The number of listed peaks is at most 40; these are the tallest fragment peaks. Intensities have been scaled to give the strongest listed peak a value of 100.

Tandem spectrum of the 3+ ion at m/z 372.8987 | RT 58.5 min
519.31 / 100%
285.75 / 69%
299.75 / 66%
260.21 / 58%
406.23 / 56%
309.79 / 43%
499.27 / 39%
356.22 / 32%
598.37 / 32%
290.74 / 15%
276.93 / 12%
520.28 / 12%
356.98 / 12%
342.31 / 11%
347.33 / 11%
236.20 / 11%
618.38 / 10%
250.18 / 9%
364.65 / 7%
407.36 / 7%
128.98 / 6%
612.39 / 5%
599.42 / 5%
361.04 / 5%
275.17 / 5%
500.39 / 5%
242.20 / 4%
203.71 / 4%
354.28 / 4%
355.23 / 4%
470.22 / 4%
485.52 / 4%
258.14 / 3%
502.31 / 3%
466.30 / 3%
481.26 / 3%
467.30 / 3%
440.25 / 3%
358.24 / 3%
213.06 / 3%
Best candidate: LKGTVVLMQK [secure]
PTMs: none
Calculated monoisotopic mass: 1115.6737 Da
Mass error: +0.6 ppm
Share of listed intensity explained: 75%
Backbone bonds with an ion: 5 of 9
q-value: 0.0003
Measured neutral mass: 1115.674 Da
Order not shown by the fragments: L1-K2, G3-V5, Q9-K10
Fragment annotation:
275.17,y_2
406.23,y_3
203.71,y_3 2+
519.31,y_4
260.21,y_4 2+
618.38,y_5
309.79,y_5 2+
242.20,b_2
499.27,b_5
250.18,b_5 2+
598.37,b_6
299.75,b_6 2+
356.22,b_7 2+
258.14,y_2-NH3
290.74,b_6-H2O 2+
347.33,b_7-H2O 2+
407.36,y_3 M+1
500.39,b_5 M+1
520.28,y_4 M+1
599.42,b_6 M+1

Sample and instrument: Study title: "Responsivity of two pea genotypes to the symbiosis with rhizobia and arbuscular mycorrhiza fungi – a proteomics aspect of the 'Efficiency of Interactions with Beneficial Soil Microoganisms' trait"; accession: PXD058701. The sample was taken from Lathyrus oleraceus. Conditions of this sample: strain: k-3358 (low responsive); material: root; treatment: non-inoculated control; time: 4 weeks growth; medium: non-sterile soil. Digestion was done with trypsin. The instrument was LTQ Orbitrap, and the fragmentation method was CID. MS2 resolution: low (0.5 m/z tolerance).